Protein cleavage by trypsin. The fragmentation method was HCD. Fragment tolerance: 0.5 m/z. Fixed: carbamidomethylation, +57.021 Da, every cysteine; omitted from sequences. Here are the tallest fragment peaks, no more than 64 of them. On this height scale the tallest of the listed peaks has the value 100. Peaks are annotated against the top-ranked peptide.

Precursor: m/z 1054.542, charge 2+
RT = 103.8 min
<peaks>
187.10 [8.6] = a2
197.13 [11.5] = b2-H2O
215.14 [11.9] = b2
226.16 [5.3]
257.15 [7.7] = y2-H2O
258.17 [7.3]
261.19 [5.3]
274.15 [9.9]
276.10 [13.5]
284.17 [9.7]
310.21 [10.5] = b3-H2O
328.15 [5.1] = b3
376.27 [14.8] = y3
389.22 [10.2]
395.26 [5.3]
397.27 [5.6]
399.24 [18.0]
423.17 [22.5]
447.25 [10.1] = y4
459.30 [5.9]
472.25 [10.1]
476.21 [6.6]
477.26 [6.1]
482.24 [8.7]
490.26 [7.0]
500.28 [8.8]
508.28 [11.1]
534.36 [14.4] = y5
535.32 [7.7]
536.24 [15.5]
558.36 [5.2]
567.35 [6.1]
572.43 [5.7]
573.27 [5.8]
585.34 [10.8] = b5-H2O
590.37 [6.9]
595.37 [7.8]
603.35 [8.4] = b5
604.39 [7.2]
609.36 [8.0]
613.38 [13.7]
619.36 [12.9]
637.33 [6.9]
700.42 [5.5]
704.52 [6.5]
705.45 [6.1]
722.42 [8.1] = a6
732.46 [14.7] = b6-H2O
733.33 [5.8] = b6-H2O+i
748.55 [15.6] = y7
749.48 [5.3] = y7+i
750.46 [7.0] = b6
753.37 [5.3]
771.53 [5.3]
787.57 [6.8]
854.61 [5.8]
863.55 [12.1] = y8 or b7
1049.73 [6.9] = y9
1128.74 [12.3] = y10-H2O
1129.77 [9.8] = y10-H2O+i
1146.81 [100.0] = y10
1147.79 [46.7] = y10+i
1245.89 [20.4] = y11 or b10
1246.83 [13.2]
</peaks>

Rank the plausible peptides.
1. ITLCDFIVPWDTLSATQK (secure, 99%)

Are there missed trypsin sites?
Missed cleavages: none.

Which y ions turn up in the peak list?
y3, y4, y5, y7, y9 and y10.

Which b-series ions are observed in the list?
b2, b3, b5 and b6.

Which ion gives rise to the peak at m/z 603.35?
That peak, m/z 603.35, is b5: the first 5 residues (ITLCD), charge 1+.